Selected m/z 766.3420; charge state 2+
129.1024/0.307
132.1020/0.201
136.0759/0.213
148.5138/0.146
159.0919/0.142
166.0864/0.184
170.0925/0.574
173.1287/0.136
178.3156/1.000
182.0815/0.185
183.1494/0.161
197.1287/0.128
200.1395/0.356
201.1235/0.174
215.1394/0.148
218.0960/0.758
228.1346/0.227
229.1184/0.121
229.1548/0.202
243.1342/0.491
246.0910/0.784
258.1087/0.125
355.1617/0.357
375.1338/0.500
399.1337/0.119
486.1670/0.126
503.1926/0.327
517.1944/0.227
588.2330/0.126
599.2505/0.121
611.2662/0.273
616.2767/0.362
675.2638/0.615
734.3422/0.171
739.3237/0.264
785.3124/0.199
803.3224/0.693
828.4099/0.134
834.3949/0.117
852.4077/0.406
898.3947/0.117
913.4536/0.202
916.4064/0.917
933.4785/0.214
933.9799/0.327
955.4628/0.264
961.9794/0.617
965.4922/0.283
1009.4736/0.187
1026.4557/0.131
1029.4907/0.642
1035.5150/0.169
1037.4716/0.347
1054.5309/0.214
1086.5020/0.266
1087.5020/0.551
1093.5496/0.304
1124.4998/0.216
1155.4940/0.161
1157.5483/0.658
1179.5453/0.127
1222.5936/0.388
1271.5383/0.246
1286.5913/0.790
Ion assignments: no assignments
Peptide: no confident match
Neutral mass: 1530.669 Da

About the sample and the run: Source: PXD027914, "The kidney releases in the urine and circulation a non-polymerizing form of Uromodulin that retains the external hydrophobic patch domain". Taxon: Homo sapiens. Recorded for this sample: method: Orbitrap Fusion Lumos, chymotrypsin digest, EThcD. Digestion: chymotrypsin. Fragmentation used: HCD.